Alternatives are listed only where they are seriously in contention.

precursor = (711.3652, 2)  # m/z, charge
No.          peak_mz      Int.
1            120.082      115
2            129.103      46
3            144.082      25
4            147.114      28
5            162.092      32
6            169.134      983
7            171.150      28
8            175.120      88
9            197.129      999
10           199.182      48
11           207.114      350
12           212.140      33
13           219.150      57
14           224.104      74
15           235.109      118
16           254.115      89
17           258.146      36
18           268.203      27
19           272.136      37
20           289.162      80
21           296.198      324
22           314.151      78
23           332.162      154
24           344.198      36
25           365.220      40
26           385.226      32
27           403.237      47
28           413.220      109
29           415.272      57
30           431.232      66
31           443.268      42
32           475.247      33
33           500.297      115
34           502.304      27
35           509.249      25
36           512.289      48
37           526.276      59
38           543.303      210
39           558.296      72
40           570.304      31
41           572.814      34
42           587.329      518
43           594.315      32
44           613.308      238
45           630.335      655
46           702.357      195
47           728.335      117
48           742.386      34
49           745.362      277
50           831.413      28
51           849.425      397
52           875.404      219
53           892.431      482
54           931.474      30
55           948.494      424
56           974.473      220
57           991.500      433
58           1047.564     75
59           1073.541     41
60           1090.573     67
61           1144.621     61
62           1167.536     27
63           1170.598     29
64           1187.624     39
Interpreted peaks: 120.082 immonium F; 169.134 int PV-CO; 175.120 y1; 197.129 int PV; 207.114 a2; 235.109 b2; 272.136 y2-H2O; 296.198 int PVV; 314.151 b3-H2O; 332.162 b3; 344.198 int FPV; 403.237 a4; 413.220 b4-H2O; 431.232 b4; 443.268 int FPVV; 512.289 b5-H2O; 526.276 y4-NH3; 543.303 y4; 558.296 int PVVFD; 594.315 y10^2; 613.308 y5-NH3; 630.335 y5; 702.357 p-H2O^2; 728.335 y6-NH3; 745.362 y6; 875.404 y7-NH3; 892.431 y7; 974.473 y8-NH3; 991.500 y8; 1073.541 y9-NH3; 1090.573 y9; 1170.598 y10-NH3; 1187.624 y10
Interpretation: SFPVVFDSPRN(+0.98)R
Assignment confidence: good, 95%
Competing matches: SFPVVFDSPR(+0.98)NR - speculative, 5%
PTMs: deamidation on N11; Monoisotopic mass: 1420.7099 Da; Precursor error: +4.2 ppm; Share of listed intensity explained: 73%; Bonds covered: 8 of 11; Protein's organism: Homo sapiens; Order not fixed by the main ion series: S1-F2, P9-N11

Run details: The sample is from Homo sapiens. Digestion protease: trypsin. Dissociation method: HCD.